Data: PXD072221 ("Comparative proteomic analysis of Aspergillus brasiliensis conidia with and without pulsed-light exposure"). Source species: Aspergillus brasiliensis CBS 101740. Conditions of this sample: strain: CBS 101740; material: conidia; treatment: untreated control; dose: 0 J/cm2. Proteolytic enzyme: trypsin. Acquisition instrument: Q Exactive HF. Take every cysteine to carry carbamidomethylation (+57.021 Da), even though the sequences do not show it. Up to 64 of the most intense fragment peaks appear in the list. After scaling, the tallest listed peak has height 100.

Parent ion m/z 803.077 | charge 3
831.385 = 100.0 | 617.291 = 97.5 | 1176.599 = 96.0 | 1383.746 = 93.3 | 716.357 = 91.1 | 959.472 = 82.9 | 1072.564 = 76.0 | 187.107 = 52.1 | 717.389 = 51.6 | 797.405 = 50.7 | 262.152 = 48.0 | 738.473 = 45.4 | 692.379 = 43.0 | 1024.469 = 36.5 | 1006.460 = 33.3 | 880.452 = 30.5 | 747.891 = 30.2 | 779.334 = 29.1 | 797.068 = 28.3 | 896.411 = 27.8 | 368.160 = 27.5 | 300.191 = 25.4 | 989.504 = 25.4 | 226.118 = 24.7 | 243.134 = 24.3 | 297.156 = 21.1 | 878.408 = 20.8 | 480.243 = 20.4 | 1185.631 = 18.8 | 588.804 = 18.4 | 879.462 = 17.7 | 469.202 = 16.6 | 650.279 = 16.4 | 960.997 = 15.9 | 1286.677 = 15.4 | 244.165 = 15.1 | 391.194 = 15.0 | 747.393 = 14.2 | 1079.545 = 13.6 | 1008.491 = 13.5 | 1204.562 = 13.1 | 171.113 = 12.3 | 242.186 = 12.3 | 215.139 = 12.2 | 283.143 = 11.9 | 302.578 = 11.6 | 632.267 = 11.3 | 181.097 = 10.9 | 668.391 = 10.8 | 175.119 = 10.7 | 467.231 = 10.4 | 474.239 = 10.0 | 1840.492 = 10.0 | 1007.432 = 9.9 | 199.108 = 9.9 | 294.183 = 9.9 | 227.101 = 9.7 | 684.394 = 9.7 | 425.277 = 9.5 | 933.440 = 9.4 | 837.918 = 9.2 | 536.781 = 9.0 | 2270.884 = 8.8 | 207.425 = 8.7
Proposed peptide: EGDKGYFVQPTILKDVPEESR (confident, 99%)
PTMs: none
Elemental formula: C107H167N27O36
Share of listed intensity explained: 71%
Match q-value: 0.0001
Protein: aldehyde dehydrogenase (NAD(+)) (ASPBRDRAFT_33923, A0A1L9U790)
Residues: 367-387
Neutral mass: 2406.209 Da
Peak identities: 175.119 is y(1), 262.152 is y(2), 391.194 is y(3), 617.291 is y(5), 716.357 is y(6), 831.385 is y(7), 959.472 is y(8), 480.243 is y(8)++, 1072.564 is y(9), 536.781 is y(9)++, 1185.631 is y(10), 1286.677 is y(11), 1383.746 is y(12), 692.379 is y(12)++, 879.462 is y(15)++, 960.997 is y(16)++, 989.504 is y(17)++, 650.279 is b(6), 896.411 is b(8), 1024.469 is b(9), 747.393 is y(13)-H2O++, 747.891 is y(13)-NH3++, 469.202 is b(5)-H2O, 632.267 is b(6)-H2O, 779.334 is b(7)-H2O, 878.408 is b(8)-H2O, 1006.460 is b(9)-H2O, 1007.432 is b(9)-NH3, 1204.562 is b(11)-H2O, 837.918 is b(15)-NH3++, 797.068 is precursor-H2O+++, 797.405 is precursor-NH3+++, 171.113 is internal PT-CO, 181.097 is internal PT-H2O, 199.108 is internal PT, 215.139 is internal TI, 226.118 is internal QP, 227.101 is internal PE, 242.186 is internal LK, 368.160 is internal GYF, 425.277 is internal PTIL, 467.231 is internal GYFV
Looks chimeric with: SVLEPAQYPQTFPK, 2+, precursor 802.92. Ions: 187.107 is b(2), 244.165 is y(2), 300.191 is b(3), 717.389 is y(6), 880.452 is y(7), 1079.545 is y(9), 1176.599 is y(10)